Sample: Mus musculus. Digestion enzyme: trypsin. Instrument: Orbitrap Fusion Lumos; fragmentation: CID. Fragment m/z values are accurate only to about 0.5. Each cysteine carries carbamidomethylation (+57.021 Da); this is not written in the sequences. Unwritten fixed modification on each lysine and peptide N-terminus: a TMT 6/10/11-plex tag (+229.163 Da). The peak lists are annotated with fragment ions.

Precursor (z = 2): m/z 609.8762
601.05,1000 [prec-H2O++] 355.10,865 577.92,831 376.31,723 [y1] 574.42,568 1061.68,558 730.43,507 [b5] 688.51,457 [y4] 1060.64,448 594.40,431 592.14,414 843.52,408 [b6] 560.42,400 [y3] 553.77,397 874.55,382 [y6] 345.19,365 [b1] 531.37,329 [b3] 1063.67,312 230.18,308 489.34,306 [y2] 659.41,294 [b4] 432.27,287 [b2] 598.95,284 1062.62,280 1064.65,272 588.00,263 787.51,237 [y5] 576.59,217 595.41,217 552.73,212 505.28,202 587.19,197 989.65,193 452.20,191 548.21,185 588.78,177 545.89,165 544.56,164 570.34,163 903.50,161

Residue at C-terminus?
Lysine (K).

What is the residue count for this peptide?
It has 7 residues.

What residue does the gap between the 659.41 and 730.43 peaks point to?
Observed difference: 71.02. Matching residue: alanine (A). Residue mass: 71.04.

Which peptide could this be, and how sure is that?
DSVQALK (very high)

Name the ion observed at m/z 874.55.
At m/z 874.55 the ion is y6, which denotes the last 6 residues (SVQALK), charge 1+.

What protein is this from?
C-type lectin domain family 11 member A (Clec11a, O88200), residues 160 to 166.

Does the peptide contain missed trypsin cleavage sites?
No site was missed.